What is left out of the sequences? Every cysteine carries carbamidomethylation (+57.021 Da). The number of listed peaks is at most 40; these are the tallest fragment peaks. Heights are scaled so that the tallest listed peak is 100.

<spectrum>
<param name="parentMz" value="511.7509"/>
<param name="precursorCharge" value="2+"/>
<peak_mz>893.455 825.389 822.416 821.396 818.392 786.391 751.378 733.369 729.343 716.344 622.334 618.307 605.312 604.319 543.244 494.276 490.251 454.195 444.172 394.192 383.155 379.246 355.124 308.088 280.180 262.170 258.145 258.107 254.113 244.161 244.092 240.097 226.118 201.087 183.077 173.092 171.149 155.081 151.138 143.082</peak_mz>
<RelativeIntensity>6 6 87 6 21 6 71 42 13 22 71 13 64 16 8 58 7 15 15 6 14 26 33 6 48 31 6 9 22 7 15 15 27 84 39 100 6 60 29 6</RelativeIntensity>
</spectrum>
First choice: EAAEQDVEK[+4.0251] (confident)
Mods: a SILAC label on K9 | Formula: C41H63[2H]4N11O19 | Matched intensity: 76% | Protein match: Large ribosomal subunit protein eL13 (RPL13, P26373) | Organism: Homo sapiens | Neutral mass: 1021.487 Da | Residues the ladder does not order: none
Fragment matches: int(AA) (143.082) | y1 (151.138) | a2 (173.092) | b2-H2O (183.077) | b2 (201.087) | int(EQ-H2O) (240.097) | int(QD) (244.092) | b3-H2O (254.113) | int(EQ) (258.107) | y2-H2O (262.170) | y2 (280.180) | y3 (379.246) | b4-H2O (383.155) | int(AEQD) (444.172) | y4 (494.276) | y5-H2O (604.319) | y5-NH3 (605.312) | y5 (622.334) | y6-H2O (733.369) | y6 (751.378) | y7 (822.416) | y8 (893.455)

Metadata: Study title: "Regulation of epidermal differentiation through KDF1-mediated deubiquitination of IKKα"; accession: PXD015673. The sample originates from Homo sapiens. SILAC heavy (Lys-D4, Arg-13C6) vs light keratinocytes; 24 h calcium shift; RIPA lysis; mixed lysates; Ni-NTA and anti-HA tandem affinity purification; SDS-PAGE, trypsin digestion; LC-MS/MS on Q Exactive. Recorded for this sample: material: keratinocytes; treatment: calcium shift; time: 24 h after calcium shift; extract: tandem affinity purification (Ni-NTA and anti-HA); silac mix: heavy HA-His6-KDF1 transfected vs light control. The peptides were measured on Q Exactive.